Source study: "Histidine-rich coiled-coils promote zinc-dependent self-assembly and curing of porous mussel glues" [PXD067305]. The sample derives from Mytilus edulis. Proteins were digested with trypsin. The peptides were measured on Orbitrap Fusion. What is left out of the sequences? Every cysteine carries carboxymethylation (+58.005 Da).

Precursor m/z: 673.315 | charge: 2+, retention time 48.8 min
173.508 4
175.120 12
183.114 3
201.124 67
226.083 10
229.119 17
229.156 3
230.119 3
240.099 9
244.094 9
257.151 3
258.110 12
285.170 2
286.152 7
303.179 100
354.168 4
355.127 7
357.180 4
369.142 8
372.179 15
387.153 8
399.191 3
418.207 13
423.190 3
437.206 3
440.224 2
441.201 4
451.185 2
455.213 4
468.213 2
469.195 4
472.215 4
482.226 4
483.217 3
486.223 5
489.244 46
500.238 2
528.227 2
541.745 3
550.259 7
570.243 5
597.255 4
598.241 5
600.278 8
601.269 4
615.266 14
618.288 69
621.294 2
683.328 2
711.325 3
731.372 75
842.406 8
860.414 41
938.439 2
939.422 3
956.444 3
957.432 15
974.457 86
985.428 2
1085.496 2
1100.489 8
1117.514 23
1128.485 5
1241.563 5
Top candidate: DLE(me)NELEADQR
Confidence: fairly confident
Modified residues: methylation on E3 | Formula: C54H88N16O24 | Calculated mass: 1344.6157 Da | Intensity explained: 90% | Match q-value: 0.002 | Source protein: Paramyosin (MEDL_24660, A0A8S3RM96) | Species: Mytilus edulis | Measured neutral mass: 1344.615 Da | Residues whose order the peaks leave open: D1-L2
Ions assigned:
175.120  y1
303.179  y2
418.207  y3
489.244  y4
618.288  y5
731.372  y6
860.414  y7
974.457  y8
1117.514  y9
229.119  b2
372.179  b3
486.223  b4
615.266  b5
285.170  y2-H2O
286.152  y2-NH3
472.215  y4-NH3
600.278  y5-H2O
357.180  y6-H2O(2+)
842.406  y7-H2O
956.444  y8-H2O
957.432  y8-NH3
1100.489  y9-NH3
550.259  y9-H2O(2+)
354.168  b3-H2O
468.213  b4-H2O
469.195  b4-NH3
597.255  b5-H2O
598.241  b5-NH3
711.325  b6-NH3
201.124  a2
226.083  int. NE-H2O
229.156  int. LE(me)-CO
240.099  int. E(me)N-H2O
244.094  int. NE
257.151  int. LE(me)
258.110  int. E(me)N
369.142  int. E(me)NE-H2O
387.153  int. E(me)NE
500.238  int. LE(me)NE